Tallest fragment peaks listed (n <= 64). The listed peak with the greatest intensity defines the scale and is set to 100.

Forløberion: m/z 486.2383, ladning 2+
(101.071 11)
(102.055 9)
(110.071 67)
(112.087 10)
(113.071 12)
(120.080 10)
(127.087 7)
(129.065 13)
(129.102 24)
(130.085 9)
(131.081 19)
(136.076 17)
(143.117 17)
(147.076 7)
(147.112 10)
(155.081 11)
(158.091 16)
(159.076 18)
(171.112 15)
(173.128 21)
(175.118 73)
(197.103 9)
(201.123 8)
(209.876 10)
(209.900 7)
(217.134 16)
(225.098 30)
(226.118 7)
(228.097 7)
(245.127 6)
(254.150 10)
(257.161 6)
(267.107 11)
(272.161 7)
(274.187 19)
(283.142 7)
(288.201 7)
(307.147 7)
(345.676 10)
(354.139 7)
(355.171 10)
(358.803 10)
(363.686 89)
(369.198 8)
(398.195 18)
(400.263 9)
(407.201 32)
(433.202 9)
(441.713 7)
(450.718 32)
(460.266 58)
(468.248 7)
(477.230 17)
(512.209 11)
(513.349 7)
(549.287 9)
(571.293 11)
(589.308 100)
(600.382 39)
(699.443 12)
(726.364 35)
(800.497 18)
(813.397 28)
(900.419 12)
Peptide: ASSHEWVR [99%]
Mods: none
Explained intensity: 64%
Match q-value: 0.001
Termini: one end was not made by the enzyme
Ion assignments:
175.118  y1
274.187  y2
460.266  y3
589.308  y4
726.364  y5
363.686  y5++
813.397  y6
407.201  y6++
450.718  y7++
159.076  b2
512.209  b5
158.091  y1-NH3
257.161  y2-NH3
571.293  y4-H2O
355.171  y5-NH3++
398.195  y6-H2O++
441.713  y7-H2O++
228.097  b3-H2O
131.081  a2
477.230  prec-H2O++
197.103  internal SH-CO
225.098  internal SH
267.107  internal HE
354.139  internal SHE
102.055  E immonium
110.071  H immonium
112.087  R-NH3 immonium

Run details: Peptides were generated by digestion with trypsin. Recorded on Q Exactive HF-X.